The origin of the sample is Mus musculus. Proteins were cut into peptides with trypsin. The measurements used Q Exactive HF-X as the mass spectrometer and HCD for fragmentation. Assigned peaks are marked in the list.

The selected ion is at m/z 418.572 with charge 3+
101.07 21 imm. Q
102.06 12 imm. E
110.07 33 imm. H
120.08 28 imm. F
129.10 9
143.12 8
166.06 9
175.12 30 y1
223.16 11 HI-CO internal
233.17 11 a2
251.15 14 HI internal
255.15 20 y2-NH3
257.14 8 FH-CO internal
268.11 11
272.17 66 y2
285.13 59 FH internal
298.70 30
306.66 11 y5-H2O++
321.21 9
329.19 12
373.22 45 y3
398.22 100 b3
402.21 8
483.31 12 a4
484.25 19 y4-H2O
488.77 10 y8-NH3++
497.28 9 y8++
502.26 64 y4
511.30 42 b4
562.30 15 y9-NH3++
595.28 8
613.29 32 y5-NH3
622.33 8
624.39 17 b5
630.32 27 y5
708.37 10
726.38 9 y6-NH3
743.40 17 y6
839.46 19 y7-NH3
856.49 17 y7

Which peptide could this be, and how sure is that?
{"LFHILQETPR": "99%"}